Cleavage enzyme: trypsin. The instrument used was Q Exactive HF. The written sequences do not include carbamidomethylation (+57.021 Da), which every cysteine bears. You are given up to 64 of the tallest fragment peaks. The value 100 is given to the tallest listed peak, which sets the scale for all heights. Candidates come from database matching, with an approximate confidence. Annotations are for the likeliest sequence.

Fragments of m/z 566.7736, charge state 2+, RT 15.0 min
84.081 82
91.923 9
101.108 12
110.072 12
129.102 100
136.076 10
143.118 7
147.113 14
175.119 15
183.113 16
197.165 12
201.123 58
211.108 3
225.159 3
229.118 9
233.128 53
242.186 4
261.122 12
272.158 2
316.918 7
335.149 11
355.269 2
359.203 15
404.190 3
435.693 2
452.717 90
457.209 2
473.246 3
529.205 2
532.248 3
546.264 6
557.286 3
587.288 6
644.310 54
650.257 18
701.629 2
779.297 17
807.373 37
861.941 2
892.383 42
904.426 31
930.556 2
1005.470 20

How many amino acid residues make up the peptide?
The peptide is 10 residues long.

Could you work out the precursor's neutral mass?
1131.533 Da = 2 × (m/z − 1.00728).

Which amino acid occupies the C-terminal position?
Arginine, written R.

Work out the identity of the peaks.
{"y1": 175.119, "y3": 359.203, "y4": 473.246, "y5": 587.288, "y6": 644.310, "y7": 807.373, "y7^2+": 404.190, "y8": 904.426, "y8^2+": 452.717, "b2": 229.118, "b2-H2O": 211.108, "a2": 201.123, "int(PY-CO)": 233.128, "int(PY)": 261.122, "Y immonium": 136.076}

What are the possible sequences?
{"EVPYGNNPSR": "99%"}
Likely interfering peptide: KLLEGEECR (2+, m/z 567.29): b2 242.186, y2 335.149, b3 355.269, y5 650.257, y6 779.297, y7 892.383, y8 1005.470